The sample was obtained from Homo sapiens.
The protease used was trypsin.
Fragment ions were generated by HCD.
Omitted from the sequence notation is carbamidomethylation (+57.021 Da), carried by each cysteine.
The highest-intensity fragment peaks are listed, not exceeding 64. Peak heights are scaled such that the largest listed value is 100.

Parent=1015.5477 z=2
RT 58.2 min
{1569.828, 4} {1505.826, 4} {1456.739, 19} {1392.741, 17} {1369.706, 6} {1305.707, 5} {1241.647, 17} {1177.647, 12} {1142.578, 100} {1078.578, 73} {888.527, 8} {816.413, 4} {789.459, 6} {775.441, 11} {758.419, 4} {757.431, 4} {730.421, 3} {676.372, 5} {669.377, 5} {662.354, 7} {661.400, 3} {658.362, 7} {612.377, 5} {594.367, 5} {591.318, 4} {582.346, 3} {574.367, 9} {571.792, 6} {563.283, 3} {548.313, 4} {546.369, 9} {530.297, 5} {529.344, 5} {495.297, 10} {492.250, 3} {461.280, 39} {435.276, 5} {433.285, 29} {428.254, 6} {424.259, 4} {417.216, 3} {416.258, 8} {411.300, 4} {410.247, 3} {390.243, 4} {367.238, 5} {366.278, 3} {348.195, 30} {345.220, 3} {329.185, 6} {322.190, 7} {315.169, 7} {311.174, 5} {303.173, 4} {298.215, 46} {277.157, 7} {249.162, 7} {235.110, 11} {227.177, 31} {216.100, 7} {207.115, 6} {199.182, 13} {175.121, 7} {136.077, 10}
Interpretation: LLAYISQVPTQM[Oxidation]SFLFR
Probability: 99%
Mass error: +5.0 ppm
Share of listed intensity explained: 83%
Cleavages seen: 13 of 16
Observed mass: 2029.081 Da
Marked peaks: immonium Y at 136.077, y1 at 175.121, a2 at 199.182, internal AY-CO at 207.115, internal SQ at 216.100, b2 at 227.177, internal AY at 235.110, internal YI-CO at 249.162, internal YI at 277.157, b3 at 298.215, internal ISQ-H2O at 311.174, internal SQV at 315.169, y2 at 322.190, internal ISQ at 329.185, internal LAY at 348.195, internal ISQV at 428.254, a4 at 433.285, y3 at 435.276, b4 at 461.280, internal YISQ at 492.250, a5 at 546.369, y9-NH3++ at 563.283, y9++ at 571.792, b5 at 574.367, y4 at 582.346, b6 at 661.400, y5 at 669.377, b7 at 789.459, y6 at 816.413, b8 at 888.527, y9-CH4SO at 1078.578, y9 at 1142.578, y10-CH4SO at 1177.647, y10 at 1241.647, y11-CH4SO at 1305.707, y11 at 1369.706, y12-CH4SO at 1392.741, y12 at 1456.739, y13-CH4SO at 1505.826, y13 at 1569.828